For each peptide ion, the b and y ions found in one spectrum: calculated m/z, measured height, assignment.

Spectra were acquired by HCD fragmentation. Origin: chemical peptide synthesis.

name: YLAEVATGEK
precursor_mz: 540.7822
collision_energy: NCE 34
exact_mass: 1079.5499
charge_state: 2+
x: [147.1128,276.1554,277.1547,333.1768,348.1918,434.2245,477.2344,505.2617,604.3301,733.3727,804.4098,805.4091,917.4938]
ab: [4,2,27,14,4,21,2,20,23,19,100,19,16]
ann: ["y1","y2","b2","y3","b3","y4","b4","y5","y6","y7","y8","b8","y9"]

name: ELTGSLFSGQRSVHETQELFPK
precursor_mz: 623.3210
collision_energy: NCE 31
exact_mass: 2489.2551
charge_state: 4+
x: [147.1128,243.1339,244.1656,344.1816,391.2340,504.3181,552.6215,564.7878,581.6322,601.3192,614.3220,630.6550,657.8381,668.3497,697.3604,716.3675,735.8886,750.0500,750.3837,761.4192,814.9050,828.4286,862.4669,871.9446,929.4581,945.4789,991.5095,1002.0209,1045.5369,1128.5684]
ab: [20,23,60,4,12,5,2,12,13,3,26,46,3,44,43,65,3,60,100,7,2,18,9,40,10,34,10,4,3,3]
ann: ["y1","b2","y2","b3","y3","y4","y14 3+","y9 2+","y15 3+","b6","y10 2+","y16 3+","y11 2+","y17 3+","y18 3+","y19 3+","y12 2+","y20 3+","b14 2+","y6","b15 2+","y14 2+","y7","y15 2+","b17 2+","y16 2+","y8","y17 2+","y18 2+","y9"]

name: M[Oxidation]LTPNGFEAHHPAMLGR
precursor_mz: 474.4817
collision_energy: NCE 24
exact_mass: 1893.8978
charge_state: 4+
x: [261.1267,322.6811,330.5081,345.2245,362.1744,391.2105,422.5451,441.5523,459.7400,473.8873,476.2650,479.5666,495.2585,511.9175,545.6000,559.7798,626.2824,630.2916,633.3140,644.3549,661.8248,710.3273,718.8463,767.3726,777.3600,781.4138]
ab: [38,54,9,12,14,15,13,23,27,9,24,11,34,100,93,95,11,28,17,62,27,6,17,13,7,10]
ann: ["b2","y6 2+","y9 3+","y3","b3","y7 2+","y11 3+","y12 3+","y8 2+","b13 3+","y4","y13 3+","y9 2+","y14 3+","y15 3+","y10 2+","b11 2+","b6","y11 2+","y6","y12 2+","b13 2+","y13 2+","y14 2+","b7","y7"]

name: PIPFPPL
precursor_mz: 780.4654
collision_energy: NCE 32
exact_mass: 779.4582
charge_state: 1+
x: [211.1441,229.1547,308.1969,326.2074,455.2653,552.3181,570.3286,683.4127]
ab: [6,10,8,100,4,2,6,2]
ann: ["b2","y2","b3","y3","b4","b5","y5","y6"]